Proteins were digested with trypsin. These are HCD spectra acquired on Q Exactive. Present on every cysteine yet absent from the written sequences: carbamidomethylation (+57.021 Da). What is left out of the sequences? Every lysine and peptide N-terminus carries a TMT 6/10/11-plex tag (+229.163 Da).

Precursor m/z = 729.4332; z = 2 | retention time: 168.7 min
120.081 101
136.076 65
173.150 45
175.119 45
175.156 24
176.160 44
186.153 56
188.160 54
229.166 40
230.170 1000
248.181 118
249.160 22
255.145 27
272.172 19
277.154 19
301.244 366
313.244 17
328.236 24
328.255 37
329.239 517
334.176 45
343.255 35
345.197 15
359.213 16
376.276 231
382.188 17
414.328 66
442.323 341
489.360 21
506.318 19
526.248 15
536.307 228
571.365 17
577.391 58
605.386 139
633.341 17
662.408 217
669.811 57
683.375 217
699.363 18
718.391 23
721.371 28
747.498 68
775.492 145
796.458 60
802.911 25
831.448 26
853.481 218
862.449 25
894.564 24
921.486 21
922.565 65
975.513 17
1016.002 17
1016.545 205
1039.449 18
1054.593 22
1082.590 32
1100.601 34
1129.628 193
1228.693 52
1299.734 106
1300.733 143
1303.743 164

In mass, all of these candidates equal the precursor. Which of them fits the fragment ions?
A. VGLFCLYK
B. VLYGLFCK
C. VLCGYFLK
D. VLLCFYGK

The peptide is VLYGLFCK (B).

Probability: 0.99
Peak identities:
Imm-F	120.081
Imm-Y	136.076
cleaved tag	230.170
LY-CO internal	249.160
LY internal	277.154
a1	301.244
b1	329.239
LYG internal	334.176
y1	376.276
a2	414.328
b2	442.323
y2	536.307
a3	577.391
b3	605.386
b4	662.408
y3	683.375
a5	747.498
b5	775.492
y4	796.458
y5	853.481
a6	894.564
b6	922.565
y6	1016.545
a7	1054.593
b7	1082.590
y7	1129.628